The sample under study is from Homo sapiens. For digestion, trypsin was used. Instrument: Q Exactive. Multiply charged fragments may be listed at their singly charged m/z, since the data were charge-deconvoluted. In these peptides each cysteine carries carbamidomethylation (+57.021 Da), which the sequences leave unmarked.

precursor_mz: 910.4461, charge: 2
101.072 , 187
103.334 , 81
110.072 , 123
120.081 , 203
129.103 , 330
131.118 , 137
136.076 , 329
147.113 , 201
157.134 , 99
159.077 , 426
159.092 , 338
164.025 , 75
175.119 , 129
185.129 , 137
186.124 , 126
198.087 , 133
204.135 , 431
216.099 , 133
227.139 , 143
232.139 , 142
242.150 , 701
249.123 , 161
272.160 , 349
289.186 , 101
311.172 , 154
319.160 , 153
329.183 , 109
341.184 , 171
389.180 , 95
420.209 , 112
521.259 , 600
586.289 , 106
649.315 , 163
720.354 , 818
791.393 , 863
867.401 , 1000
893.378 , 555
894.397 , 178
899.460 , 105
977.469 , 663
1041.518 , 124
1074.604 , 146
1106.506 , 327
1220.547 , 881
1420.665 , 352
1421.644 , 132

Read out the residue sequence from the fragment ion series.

The neutral mass of the precursor (m/z 910.4461, 2+) is 1818.878 Da.

y ladder (C-terminus first), start = water + proton (19.018):
y1 147.113: +128.095 = K
y2 204.135: +57.022 = G
y3 319.160: +115.025 = D
y4 420.209: +101.049 = T
y5 521.259: +101.050 = T
y6 649.315: +128.056 = Q
y7 720.354: +71.039 = A
y8 791.393: +71.039 = A
y9 977.469: +186.076 = W
y10 1106.506: +129.037 = E
y11 1220.547: +114.041 = N
y13 1420.665: +200.118 = tentatively L/I + S, or T + V, order unknown
Whole peptide (MH+) minus the last y ion: 399.22 = a gap of unknown composition

b fragments, read from the N-terminus, starting with one proton (1.007):
b2 159.077: +158.070 = tentatively A + S, or G + T, order unknown
b3 272.160: +113.083 = L/I

Joining the ladders at b 272.160 and y 1420.665: 128.07 = Q

Partial sequence: [158.070]LQ[200.118]NEWAAQTTDGK. Read L as L or I.

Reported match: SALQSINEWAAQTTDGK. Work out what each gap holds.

The gap of 158.070 is SA, calculated 158.069.
The gap of 200.118 is SI, calculated 200.116.
Total: 1818.875 Da calculated, 1818.878 Da from the precursor.

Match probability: 99%
Annotation: 147.113 [y1] | 204.135 [y2] | 319.160 [y3] | 420.209 [y4] | 521.259 [y5] | 649.315 [y6] | 720.354 [y7] | 791.393 [y8] | 977.469 [y9] | 1106.506 [y10] | 1220.547 [y11] | 1420.665 [y13] | 159.077 [b2] | 272.160 [b3] | 129.103 [y1-H2O] | 186.124 [y2-H2O] | 157.134 [int(AL-CO)] | 185.129 [int(AL)] | 198.087 [int(QS-H2O)] | 216.099 [int(QS)] | 242.150 [int(LQ)] | 311.172 [int(LQS-H2O)] | 329.183 [int(LQS)] | 101.072 [immonium Q] | 159.092 [immonium W]